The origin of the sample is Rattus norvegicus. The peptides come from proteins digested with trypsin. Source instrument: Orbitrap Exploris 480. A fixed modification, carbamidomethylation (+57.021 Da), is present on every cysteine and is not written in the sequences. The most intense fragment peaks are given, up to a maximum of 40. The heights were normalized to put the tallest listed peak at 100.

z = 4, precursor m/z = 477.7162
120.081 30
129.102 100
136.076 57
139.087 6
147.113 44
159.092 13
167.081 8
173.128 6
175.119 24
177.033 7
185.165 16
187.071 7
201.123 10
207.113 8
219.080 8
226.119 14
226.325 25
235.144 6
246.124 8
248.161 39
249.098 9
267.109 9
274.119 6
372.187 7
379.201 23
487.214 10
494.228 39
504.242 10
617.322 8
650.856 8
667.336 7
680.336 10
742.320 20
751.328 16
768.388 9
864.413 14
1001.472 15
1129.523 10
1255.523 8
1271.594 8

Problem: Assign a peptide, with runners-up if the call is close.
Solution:
1. NKEDQYEHLDAADMTK (confidence 99%)

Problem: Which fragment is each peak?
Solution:
* 129.102 = y1-H2O+
* 136.076 = imm(Y)
* 147.113 = y1+
* 187.071 = internal-DA
* 226.119 = b2-NH3+
* 248.161 = y2+
* 249.098 = internal-EH-H2O
* 267.109 = internal-EH
* 372.187 = b3+
* 379.201 = y3+
* 487.214 = b4+
* 494.228 = y4+
* 751.328 = y7+
* 864.413 = y8+
* 1001.472 = y9+
* 1255.523 = b10-NH3+

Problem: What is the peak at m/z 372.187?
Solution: The peak at m/z 372.187 comes from b3+, that is, the first 3 residues (NKE), charge 1+.

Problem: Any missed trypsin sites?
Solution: 1 (after K2).

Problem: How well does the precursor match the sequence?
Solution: By calculation the m/z is 477.7165, which means an error of -0.5 ppm.